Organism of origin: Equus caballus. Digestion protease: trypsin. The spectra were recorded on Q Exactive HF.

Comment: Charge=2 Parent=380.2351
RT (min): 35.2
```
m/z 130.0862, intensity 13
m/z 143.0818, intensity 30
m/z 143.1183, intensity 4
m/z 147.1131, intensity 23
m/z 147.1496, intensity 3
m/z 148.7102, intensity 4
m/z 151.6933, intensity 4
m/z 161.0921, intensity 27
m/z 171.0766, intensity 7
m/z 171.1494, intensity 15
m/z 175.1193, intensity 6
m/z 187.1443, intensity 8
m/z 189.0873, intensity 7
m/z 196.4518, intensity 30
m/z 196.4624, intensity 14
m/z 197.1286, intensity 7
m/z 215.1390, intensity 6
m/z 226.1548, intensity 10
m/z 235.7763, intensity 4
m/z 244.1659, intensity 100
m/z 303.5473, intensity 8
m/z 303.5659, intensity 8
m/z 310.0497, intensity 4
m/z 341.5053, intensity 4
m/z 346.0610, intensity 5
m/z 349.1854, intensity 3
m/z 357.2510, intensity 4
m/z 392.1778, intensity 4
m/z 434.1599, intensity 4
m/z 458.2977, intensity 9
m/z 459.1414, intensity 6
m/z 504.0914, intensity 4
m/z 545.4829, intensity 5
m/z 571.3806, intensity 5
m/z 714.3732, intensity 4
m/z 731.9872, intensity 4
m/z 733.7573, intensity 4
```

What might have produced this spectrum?
1) STLTLPK | very high

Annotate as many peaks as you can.
244.1659 → y(2)
161.0921 → a(2)
147.1131 → y(1)
130.0862 → y(1)-NH3
226.1548 → y(2)-H2O
458.2977 → y(4)
187.1443 → TL-CO internal
171.0766 → b(2)-H2O
189.0873 → b(2)
197.1286 → TL-H2O internal
215.1390 → TL internal
571.3806 → y(5)
357.2510 → y(3)

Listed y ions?
y1, y2, y3, y4 and y5.

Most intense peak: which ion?
m/z 244.1659: y(2), the last 2 residues (PK), charge 1+.